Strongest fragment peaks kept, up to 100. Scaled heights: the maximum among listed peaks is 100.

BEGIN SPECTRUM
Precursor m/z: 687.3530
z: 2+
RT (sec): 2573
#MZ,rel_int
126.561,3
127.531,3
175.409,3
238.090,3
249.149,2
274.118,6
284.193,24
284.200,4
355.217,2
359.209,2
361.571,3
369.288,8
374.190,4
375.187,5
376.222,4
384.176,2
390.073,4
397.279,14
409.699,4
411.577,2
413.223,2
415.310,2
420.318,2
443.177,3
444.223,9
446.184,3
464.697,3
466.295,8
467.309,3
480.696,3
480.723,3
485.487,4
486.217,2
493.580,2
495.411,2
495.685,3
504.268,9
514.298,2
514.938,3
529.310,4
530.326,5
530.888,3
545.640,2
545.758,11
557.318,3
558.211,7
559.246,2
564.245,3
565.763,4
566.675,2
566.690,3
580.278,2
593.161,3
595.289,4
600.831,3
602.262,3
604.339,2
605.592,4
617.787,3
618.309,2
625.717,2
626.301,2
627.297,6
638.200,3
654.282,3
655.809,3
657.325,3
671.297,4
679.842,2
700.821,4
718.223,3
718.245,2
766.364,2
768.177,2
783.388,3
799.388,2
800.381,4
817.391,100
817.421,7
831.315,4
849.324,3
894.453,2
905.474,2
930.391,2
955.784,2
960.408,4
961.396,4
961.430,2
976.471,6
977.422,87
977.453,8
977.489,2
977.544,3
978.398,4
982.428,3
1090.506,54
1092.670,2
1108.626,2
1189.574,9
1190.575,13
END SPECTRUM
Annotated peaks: y(4) at 504.268, y(7) at 817.391, y(8) at 977.422, y(9) at 1090.506, y(9)(2+) at 545.758, y(10) at 1189.574, y(10)(2+) at 595.289, b(3) at 284.200, b(4) at 397.279, b(5) at 557.318, y(5)-17 at 602.262, y(7)-18 at 799.388, y(8)-17 at 960.408, y(8)-17(2+) at 480.696, a(4) at 369.288, internal-PTDE at 443.177, y(10) 13C at 1190.575
First choice: AIVIC(cam)PTDEDLK [0.90]
Molecular formula: C59H100N14O21S; Mass error: +0.5 ppm; Share of listed intensity explained: 53%; Bond coverage: 5 of 11; From protein: Heterogeneous nuclear ribonucleoprotein U-like protein 1 (HNRNPUL1, Q9BUJ2); Protein's organism: Homo sapiens; Measured neutral mass: 1372.691 Da

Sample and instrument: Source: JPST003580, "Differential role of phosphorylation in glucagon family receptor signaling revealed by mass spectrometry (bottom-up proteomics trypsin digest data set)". Organism: Homo sapiens. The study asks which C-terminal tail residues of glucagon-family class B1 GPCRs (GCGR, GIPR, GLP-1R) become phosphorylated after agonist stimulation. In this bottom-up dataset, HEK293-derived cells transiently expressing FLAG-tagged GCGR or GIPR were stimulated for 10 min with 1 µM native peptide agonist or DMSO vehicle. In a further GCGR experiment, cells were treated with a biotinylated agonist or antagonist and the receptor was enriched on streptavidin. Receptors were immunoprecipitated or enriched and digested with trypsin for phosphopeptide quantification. FreeStyle 293-F lysates; anti-FLAG (or streptavidin) enrichment on AssayMap Bravo; reduction, alkylation, trypsin/Lys-C digest; nanoElute C18 80 min gradient on timsTOF Pro, DDA-PASEF and DIA-PASEF; Mascot search and Skyline quantification. The sample: strain: FreeStyle 293-F; material: cells; treatment: biotinylated GCGR agonist; dose: 1 µM; time: 10 min. For digestion, trypsin was used.